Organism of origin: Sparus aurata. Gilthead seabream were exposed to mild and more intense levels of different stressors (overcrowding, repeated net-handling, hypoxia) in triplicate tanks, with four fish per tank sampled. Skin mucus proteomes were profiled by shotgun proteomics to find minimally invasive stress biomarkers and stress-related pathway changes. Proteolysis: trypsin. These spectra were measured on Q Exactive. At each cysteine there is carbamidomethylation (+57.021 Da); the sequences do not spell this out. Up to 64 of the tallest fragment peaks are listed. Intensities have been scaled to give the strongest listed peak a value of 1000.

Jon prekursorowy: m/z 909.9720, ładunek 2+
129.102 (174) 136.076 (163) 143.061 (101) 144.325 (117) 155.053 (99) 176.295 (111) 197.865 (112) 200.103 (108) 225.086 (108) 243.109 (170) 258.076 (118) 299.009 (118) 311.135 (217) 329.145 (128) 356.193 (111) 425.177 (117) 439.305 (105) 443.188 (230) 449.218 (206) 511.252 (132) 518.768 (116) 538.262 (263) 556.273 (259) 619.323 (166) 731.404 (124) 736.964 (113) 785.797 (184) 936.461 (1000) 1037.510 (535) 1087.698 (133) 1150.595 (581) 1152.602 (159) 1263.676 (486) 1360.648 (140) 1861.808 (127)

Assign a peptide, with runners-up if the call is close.
EAQNIIITPGYGLCAAK
ID confidence: near certain, 99%
Next best: none in contention

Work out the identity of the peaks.
129.102	y(1)-H2O
136.076	imm. Y
200.103	int. AQ
243.109	int. QN
311.135	b(3)-H2O
329.145	b(3)
356.193	int. QNI
425.177	b(4)-H2O
443.188	b(4)
449.218	y(4)
538.262	b(5)-H2O
556.273	b(5)
619.323	y(6)
936.461	y(9)
1037.510	y(10)
1150.595	y(11)
1263.676	y(12)

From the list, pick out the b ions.
b3, b4 and b5.